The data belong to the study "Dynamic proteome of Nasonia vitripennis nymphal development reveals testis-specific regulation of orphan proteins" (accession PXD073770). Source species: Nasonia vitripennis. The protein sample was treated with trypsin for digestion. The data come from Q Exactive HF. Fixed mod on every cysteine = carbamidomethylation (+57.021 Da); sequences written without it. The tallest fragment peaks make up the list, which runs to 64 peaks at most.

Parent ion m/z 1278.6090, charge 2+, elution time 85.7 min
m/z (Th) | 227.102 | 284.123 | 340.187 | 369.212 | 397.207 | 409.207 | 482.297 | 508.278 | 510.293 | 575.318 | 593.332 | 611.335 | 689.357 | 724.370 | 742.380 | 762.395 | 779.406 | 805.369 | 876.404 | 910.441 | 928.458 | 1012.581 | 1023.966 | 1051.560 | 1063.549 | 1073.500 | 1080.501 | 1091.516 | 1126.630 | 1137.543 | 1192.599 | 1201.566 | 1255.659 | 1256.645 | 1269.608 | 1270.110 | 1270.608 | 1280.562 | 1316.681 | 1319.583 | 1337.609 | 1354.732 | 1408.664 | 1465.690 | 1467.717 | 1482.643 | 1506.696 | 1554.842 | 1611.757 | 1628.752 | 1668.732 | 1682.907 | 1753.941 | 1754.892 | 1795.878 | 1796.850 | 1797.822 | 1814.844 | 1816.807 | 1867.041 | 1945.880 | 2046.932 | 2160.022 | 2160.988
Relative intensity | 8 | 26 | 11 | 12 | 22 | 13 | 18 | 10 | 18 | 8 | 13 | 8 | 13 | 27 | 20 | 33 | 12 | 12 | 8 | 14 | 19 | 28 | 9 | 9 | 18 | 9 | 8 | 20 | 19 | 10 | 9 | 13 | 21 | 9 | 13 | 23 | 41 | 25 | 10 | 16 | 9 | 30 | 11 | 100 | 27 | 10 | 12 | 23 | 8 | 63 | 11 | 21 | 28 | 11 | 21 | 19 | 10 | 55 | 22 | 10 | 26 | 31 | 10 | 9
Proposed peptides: {"GPELLTMW[+15.9949]FGESEANVRDVFDK": 0.98}
PTMs: oxidation on W8
Formula: C114H170N28O37S
Error: +1.3 ppm
Intensity explained: 53%
Protein: vesicle-fusing ATPase (A0A7M7G6V3)
Residues whose order the peaks leave open: G1-P2, W8-F9, E11-S12, A14-V16, R17-D18, F20-K22
Fragment matches:
ion	m/z
y3	409.207
y4	508.278
y6	779.406
y9	1063.549
y10	1192.599
y12	1408.664
y13	1465.690
y15	1814.844
y16	1945.880
y17	2046.932
y17^2+	1023.966
y18	2160.022
y18^2+	1080.501
y20^2+	1201.566
b3	284.123
b4	397.207
b5	510.293
b6	611.335
b7	742.380
b9	1091.516
y15-18	1796.850
y15-17	1797.822
b6-18	593.332
b7-18	724.370
b9-18	1073.500
a4	369.212
a5	482.297
precursor-18^2+	1269.608
precursor-17^2+	1270.110
int. PE	227.102
int. PEL	340.187
precursor-17^2+ 13C	1270.608